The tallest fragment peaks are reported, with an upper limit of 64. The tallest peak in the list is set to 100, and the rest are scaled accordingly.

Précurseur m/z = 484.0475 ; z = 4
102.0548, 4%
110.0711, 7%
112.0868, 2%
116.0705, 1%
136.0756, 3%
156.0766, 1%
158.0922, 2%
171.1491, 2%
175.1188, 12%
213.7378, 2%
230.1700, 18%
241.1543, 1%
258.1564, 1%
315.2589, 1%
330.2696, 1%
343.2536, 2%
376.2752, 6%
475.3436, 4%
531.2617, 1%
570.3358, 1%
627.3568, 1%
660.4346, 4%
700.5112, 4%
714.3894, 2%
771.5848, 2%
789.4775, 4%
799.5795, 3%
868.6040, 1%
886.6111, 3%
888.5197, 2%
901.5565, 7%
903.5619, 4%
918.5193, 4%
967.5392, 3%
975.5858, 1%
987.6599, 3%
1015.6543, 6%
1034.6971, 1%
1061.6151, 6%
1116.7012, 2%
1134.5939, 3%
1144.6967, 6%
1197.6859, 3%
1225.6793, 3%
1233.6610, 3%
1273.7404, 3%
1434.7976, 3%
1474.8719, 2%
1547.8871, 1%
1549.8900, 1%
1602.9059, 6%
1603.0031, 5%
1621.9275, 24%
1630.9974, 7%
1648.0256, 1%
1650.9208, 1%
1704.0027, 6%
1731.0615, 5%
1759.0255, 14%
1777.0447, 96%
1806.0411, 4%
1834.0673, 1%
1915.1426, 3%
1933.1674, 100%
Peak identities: 102.0548 E immonium; 112.0868 R-NH3 immonium; 158.0922 y1-NH3; 175.1188 y1; 230.1700 intact tag; 315.2589 a1; 343.2536 b1; 660.4346 y3; 700.5112 b2; 771.5848 a3; 789.4775 y4; 799.5795 b3; 868.6040 b4-H2O; 886.6111 b4; 918.5193 y5; 987.6599 a5; 1015.6543 b5; 1116.7012 a6; 1134.5939 y7; 1144.6967 b6; 1233.6610 y8; 1273.7404 b7; 1603.0031 a8; 1630.9974 b8; 1933.1674 precursor
Call: (tmt)-LK(tmt)VSEEEK(tmt)QR - 0.99
Modified residues: a TMT 6/10/11-plex tag on the N-terminus, a TMT 6/10/11-plex tag on K2 and a TMT 6/10/11-plex tag on K8
Calculated mass: 1932.1613 Da
Precursor error: -0.2 ppm
Cleavages seen: 9 of 9
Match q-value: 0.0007
From protein: Coiled-coil domain-containing protein 91 (CCDC91, Q7Z6B0)
Position in protein: 145-154
Neutral mass: 1932.161 Da

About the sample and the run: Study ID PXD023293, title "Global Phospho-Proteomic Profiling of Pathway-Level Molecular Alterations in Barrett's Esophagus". The sample derives from Homo sapiens. Protease: trypsin. Instrument of acquisition: Q Exactive HF-X. Fragment peaks have been charge-reduced to 1+ wherever their charge could be determined.